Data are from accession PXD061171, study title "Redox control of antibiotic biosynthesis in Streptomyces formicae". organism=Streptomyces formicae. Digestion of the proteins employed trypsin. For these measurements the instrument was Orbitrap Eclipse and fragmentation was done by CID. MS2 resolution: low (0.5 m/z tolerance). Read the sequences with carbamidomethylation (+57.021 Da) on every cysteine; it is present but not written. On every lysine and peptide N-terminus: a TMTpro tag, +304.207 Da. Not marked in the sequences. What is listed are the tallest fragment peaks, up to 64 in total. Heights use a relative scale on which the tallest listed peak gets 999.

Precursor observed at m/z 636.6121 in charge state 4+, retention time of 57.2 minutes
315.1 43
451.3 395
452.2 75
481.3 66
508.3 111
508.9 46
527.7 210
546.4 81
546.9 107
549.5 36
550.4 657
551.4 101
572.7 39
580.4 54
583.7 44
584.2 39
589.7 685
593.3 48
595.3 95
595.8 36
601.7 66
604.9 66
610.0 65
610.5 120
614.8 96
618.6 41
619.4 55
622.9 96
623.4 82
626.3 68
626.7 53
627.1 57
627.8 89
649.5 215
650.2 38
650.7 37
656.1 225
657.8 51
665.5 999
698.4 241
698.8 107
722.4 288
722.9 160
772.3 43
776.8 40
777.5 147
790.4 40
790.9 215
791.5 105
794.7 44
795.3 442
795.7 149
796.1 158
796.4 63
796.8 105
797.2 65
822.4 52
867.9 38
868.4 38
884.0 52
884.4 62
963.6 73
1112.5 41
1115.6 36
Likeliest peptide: KYDEVAEHGEQVVK
Certainty: near certain
Other contenders: -
PTMs: only the fixed ones
Calculated monoisotopic mass: 2542.4213 Da
Bond coverage: 9 of 13
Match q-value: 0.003
Taxon: Streptomyces formicae
Specificity: one end was not made by the enzyme
Residues the ladder does not order: K1-Y2, E4-E7
Identified fragments: y1 (451.3); y2 (550.4); y3 (649.5); y4 (777.5); y6 (963.6); y12^2+ (822.4); b3^2+ (508.3); b7^2+ (722.4); b8^2+ (790.9); b8^3+ (527.7); b9^3+ (546.9); b10^2+ (884.0); b10^3+ (589.7); b12^3+ (665.5); b13^3+ (698.4); y1 M+1 (452.2); y2 M+1 (551.4)